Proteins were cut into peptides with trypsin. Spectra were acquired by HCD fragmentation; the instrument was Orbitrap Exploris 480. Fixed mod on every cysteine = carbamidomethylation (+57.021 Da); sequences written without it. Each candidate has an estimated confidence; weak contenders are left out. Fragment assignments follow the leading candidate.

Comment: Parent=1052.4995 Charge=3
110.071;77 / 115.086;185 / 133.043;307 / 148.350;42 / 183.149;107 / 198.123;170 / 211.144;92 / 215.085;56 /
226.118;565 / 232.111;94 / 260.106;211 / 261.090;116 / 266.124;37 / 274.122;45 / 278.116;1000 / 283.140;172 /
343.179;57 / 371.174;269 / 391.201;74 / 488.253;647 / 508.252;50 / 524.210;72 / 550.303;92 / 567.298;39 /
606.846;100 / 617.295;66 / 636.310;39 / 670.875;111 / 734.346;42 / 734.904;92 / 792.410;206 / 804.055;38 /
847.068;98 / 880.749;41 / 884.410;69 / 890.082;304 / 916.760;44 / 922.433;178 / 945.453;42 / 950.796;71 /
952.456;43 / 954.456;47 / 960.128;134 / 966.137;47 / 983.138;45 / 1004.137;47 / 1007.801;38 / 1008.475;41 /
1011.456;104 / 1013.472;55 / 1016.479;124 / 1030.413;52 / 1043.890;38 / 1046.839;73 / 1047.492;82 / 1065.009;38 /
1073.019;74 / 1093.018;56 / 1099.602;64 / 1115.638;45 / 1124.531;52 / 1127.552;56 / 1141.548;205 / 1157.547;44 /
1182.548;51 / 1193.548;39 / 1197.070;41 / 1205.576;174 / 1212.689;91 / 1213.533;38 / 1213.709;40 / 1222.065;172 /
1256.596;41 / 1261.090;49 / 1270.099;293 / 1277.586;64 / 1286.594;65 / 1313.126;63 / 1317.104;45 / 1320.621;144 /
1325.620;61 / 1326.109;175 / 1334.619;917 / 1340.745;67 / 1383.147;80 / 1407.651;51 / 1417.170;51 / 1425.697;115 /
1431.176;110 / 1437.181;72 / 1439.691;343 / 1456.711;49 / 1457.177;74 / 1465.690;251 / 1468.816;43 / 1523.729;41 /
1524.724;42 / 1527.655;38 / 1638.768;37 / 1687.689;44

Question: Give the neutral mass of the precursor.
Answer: From (m/z − 1.00728) × 3 we get 3154.477 Da.

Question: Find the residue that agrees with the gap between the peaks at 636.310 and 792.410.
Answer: The gap amounts to 156.100; the matching residue is arginine (R) at residue mass 156.101.

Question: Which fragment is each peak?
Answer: 278.12 y(2) +CV; 391.20 y(3) +L; 488.25 y(4) +P; 617.30 y(5) +E; 1011.46 y(8) +HQE; 1124.53 y(9) +L; 1527.66 y(12) +CNE; 1687.69 y(13) +C; 1182.55 y(19)²⁺; 1437.18 y(23)²⁺; 1465.69 y(24)²⁺ +G; 226.12 b(2) +PQ; 283.14 b(3) +G; 508.25 b(5) +PQ; 636.31 b(6) +Q; 792.41 b(7) +R; 1099.60 b(10) +PPL; 550.30 b(10)²⁺; 1212.69 b(11) +L; 606.85 b(11)²⁺; 1340.75 b(12) +Q; 670.88 b(12)²⁺; 734.90 b(13)²⁺ +Q; 1016.48 b(17)²⁺; 1073.02 b(18)²⁺ +L; 1141.55 b(19)²⁺ +H; 1205.58 b(20)²⁺ +Q; 1270.10 b(21)²⁺ +E; 1334.62 b(22)²⁺ +E; 1383.15 b(23)²⁺ +P; 1439.69 b(24)²⁺ +L; 260.11 y(2)-H2O; 1457.18 y(24)-NH3²⁺; 1197.07 b(20)-NH3²⁺; 1261.09 b(21)-H2O²⁺; 1325.62 b(22)-H2O²⁺; 1326.11 b(22)-NH3²⁺; 1431.18 b(24)-NH3²⁺; 198.12 a(2); 183.15 internal PL-CO; 211.14 internal PL; 266.12 internal HQ; 274.12 internal LC; 371.17 internal PLC; 524.21 internal HQEE; 110.07 imm. H; 133.04 imm. C(cam)

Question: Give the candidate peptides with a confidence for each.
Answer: {"PQGPQQRPPLLQQCCNELHQEEPLCV": "99%"}

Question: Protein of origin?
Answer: Napin-2 (P01090, Brassica napus), residues 92 to 117 (other genes whose proteins hold it: 15).

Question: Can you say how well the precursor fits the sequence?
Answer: Calculated m/z 1052.4988 implies an error of +0.6 ppm.

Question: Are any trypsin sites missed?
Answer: Missed sites: 0.

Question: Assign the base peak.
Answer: At m/z 278.116 the ion is y(2), which denotes the last 2 residues (CV), charge 1+.